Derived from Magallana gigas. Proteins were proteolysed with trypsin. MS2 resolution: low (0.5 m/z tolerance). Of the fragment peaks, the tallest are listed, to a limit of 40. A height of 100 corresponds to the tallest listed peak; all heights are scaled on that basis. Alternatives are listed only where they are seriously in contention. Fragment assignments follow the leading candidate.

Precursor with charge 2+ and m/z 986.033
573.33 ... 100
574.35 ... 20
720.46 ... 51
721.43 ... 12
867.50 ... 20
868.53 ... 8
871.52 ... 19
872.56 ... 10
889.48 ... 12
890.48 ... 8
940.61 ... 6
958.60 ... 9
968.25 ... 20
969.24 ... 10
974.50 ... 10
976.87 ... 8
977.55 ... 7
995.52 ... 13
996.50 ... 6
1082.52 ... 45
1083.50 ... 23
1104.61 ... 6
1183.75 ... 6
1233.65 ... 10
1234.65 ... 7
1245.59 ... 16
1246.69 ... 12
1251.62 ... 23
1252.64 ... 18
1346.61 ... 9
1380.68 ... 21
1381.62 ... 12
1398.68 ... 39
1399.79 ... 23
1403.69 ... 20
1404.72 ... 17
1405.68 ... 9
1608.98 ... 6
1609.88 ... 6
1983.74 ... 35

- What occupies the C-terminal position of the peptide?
  R = arginine.

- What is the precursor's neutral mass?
  Taking the proton mass 1.00728 off the m/z and then multiplying by 2 gives 1970.051 Da.

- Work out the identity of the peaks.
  [(573.33, "y5"), (720.46, "y6"), (867.50, "y7"), (995.52, "y8"), (1082.52, "y9"), (1245.59, "y10"), (1346.61, "y11"), (1403.69, "y12"), (889.48, "b8"), (1104.61, "b10"), (1251.62, "b11"), (1398.68, "b12"), (1608.98, "b14"), (871.52, "b8-H2O"), (958.60, "b9-H2O"), (1233.65, "b11-H2O"), (1380.68, "b12-H2O"), (976.87, "prec-H2O(2+)"), (574.35, "y5+i"), (721.43, "y6+i"), (868.53, "y7+i"), (872.56, "b8-H2O+i"), (890.48, "b8+i"), (996.50, "y8+i"), (1083.50, "y9+i"), (1246.69, "y10+i"), (1252.64, "b11+i"), (1381.62, "b12-H2O+i"), (1399.79, "b12+i"), (1404.72, "y12+i"), (1609.88, "b14+i")]

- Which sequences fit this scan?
  1) LLVELGTYSQFFPITSR - 99%